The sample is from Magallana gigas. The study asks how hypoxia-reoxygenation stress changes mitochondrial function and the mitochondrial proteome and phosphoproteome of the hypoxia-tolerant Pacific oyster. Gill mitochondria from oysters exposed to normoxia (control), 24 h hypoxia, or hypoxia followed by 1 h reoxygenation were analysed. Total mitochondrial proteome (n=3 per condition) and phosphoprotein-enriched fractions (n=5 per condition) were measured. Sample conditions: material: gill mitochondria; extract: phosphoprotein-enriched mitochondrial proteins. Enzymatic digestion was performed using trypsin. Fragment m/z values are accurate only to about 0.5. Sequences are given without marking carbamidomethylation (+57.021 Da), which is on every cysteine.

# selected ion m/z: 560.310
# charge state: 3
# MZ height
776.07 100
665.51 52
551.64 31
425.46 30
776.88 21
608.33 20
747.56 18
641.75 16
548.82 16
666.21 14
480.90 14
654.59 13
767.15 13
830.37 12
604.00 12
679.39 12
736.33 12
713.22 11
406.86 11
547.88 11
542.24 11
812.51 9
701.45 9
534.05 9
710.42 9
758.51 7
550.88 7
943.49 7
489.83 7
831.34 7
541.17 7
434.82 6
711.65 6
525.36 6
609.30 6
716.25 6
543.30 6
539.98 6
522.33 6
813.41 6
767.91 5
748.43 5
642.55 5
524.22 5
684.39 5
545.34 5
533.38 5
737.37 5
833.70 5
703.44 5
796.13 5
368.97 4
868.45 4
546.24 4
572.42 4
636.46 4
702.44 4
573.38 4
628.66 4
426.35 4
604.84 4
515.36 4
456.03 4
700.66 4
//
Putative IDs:
1. KGWTVEELKSNFLK	99%
Formula: C78H123N19O22 | Calculated mass: 1677.9090 Da | Cleavages seen: 10 of 13 | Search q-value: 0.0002 | Observed mass: 1677.908 Da
Ion assignments: b7-H2O^2 at 406.86; y7^2 at 425.46; y8-H2O^2 at 480.90; y8^2 at 489.83; b5 at 572.42; y10^2 at 604.00; y5 at 608.33; y5+i at 609.30; y11^2 at 654.59; b6 or b12-H2O^2 at 701.45; b12^2 at 710.42; y6 at 736.33; y6+i at 737.37; y12^2 at 747.56; b13^2 or y13-H2O^2 at 767.15; y13^2 at 776.07; b7 at 830.37; b7+i at 831.34; b8 at 943.49